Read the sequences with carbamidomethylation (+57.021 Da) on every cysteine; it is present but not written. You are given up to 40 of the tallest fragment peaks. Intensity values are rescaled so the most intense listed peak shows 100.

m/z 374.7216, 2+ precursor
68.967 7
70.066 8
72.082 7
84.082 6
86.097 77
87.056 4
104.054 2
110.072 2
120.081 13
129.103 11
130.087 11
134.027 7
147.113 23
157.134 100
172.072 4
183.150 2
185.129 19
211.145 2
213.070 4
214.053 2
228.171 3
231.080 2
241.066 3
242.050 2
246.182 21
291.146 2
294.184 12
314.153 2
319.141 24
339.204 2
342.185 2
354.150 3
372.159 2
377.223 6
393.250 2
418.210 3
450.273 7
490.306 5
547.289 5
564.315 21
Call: ALNGFVK [confident, 99%]
Mods: none
Molecular formula: C35H57N9O9
Error: +1.0 ppm
Intensity explained: 83%
Cleavages seen: 6 of 6
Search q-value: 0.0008
Species: Mus musculus
Precursor neutral mass: 747.429 Da
Stretches of unproven order: none
Labelled peaks: {"a2": 157.134, "Imm-L/I": 86.097, "NGF internal": 319.141, "y1": 147.113, "y2": 246.182, "y5": 564.315, "b2": 185.129, "Imm-F": 120.081, "y1-H2O": 129.103, "y1-NH3": 130.087, "Imm-V": 72.082, "y4": 450.273, "Imm-K-NH3": 84.082, "y5-NH3": 547.289, "Imm-N": 87.056, "NG internal": 172.072, "NGFV internal": 418.210, "y2-H2O": 228.171, "y3": 393.250, "y6²⁺": 339.204}

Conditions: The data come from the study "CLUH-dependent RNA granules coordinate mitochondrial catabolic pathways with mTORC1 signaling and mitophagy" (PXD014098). The biological source of the sample is Mus musculus. Conditions of this sample: material: primary hepatocytes; genotype: liver-specific Cluh knockout. Protein cleavage by trypsin. MS2 spectra: HCD, acquired on Q Exactive.